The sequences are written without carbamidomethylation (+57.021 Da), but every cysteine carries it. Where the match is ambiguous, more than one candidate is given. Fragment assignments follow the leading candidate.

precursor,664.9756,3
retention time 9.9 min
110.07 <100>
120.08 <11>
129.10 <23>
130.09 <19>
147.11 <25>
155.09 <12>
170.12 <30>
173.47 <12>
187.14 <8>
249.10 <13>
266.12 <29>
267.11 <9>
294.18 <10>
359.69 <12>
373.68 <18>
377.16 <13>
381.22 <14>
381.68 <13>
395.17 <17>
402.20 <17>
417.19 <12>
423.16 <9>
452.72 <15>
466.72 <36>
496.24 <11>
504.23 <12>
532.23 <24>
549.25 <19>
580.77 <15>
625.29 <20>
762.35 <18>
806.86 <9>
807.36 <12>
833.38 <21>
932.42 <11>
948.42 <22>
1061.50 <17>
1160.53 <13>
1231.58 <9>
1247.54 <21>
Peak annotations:
y1 +K	147.11
y2 +F	294.18
y3 +S	381.22
y4 +D	496.24
y5 +E	625.29
y6 +H	762.35
y6++	381.68
y7 +A	833.38
y7++	417.19
y8 +D	948.42
y9 +I	1061.50
y11 +GE	1247.54
b2 +HQ	266.12
b3 +E	395.17
b4 +H	532.23
b5++ +K(hib)	373.68
b6++ +G	402.20
b7 +E	932.42
b7++	466.72
b9 +ID	1160.53
b9++	580.77
b10 +A	1231.58
b13++ +HED	806.86
y1-H2O	129.10
y1-NH3	130.09
b2-NH3	249.10
b3-H2O	377.16
a4	504.23
int EH	267.11
imm H	110.07
imm F	120.08
b13++ isotope	807.36
Matches:
1. HQEHK(hib)GEIDAHEDSFK (probable)
Modifications: hydroxyisobutyrylation on K5 | Calculated monoisotopic mass: 1991.8973 Da | Precursor mass error: +3.8 ppm | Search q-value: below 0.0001 | From protein: Spectrin alpha chain, non-erythrocytic 1 (Sptan1, P16546) | Protein positions: 403-418 | Protein's organism: Mus musculus | Observed mass: 1991.905 Da

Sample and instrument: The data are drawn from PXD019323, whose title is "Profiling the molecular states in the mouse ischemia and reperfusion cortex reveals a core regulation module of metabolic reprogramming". Sample source (organism): Mus musculus. Proteins were subjected to digestion with trypsin. Peptides were fragmented with HCD and the spectra were recorded on Q Exactive Plus.